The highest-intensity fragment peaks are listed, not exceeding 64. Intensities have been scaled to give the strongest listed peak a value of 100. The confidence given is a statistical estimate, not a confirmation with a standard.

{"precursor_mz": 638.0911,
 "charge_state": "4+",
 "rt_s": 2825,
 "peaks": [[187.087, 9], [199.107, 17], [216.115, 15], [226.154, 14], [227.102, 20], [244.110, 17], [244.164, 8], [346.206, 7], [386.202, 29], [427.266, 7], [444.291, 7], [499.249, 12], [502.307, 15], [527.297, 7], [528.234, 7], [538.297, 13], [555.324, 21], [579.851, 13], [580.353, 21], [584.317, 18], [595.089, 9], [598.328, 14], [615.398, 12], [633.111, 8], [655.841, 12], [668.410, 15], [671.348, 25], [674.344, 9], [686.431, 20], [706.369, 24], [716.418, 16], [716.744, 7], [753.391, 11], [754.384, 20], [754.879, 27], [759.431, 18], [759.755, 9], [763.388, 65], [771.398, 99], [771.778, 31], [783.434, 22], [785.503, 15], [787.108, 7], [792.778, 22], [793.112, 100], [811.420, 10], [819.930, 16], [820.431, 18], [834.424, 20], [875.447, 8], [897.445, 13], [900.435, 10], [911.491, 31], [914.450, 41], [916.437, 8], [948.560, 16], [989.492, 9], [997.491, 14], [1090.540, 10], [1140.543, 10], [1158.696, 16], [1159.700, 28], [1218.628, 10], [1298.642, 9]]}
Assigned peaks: y13++ (763.388); b8 (911.491); y13-NH3++ (754.879); y12++ (706.369); b7 (783.434); b5 (555.324); y13-H2O++ (754.384); y14++ 13C (820.431); y14++ (819.930); b6 (668.410); y10++ (598.328); b5-NH3 (538.297); y11++ (655.841); y14-NH3++ (811.420); y17-NH3++ (989.492); y15-NH3++ (875.447); b4 (427.266); y3 (346.206)
Peptide candidates:
#1 KANLQIDQINTDLNLERSHAQK (90%)
Chemical formula: C107H181N35O37
Calculated mass: 2548.3358 Da
Precursor mass error: -0.2 ppm
Cleavages seen: 10 of 21
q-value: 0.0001
Species: Mus musculus
Precursor neutral mass: 2548.335 Da
Order taken from the database: K1-L4, L13-H19, A20-K22
Likely also present: GWSGPKPGFPEPTNNTPK (3+), giving b2 (244.110); y2 (244.164); y6 (674.344); y7 (771.398); y8 (900.435); b9 (914.450); y9 (997.491); b11 (1140.543); y12 (1298.642)

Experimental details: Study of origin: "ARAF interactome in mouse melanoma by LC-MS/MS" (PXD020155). Sample organism: Mus musculus. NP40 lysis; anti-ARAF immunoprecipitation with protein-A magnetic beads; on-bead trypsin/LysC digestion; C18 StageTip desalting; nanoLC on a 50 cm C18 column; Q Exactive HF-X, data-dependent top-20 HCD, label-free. Recorded for this sample: strain: NRAS-mutated mouse melanoma cells; material: cultured melanoma cells; medium: HAM F-12 with 10% fetal bovine serum; extract: anti-ARAF immunoprecipitation, on-bead tryptic digest. Digested with trypsin. The instrument in this experiment was Q Exactive HF-X; ions were fragmented by HCD.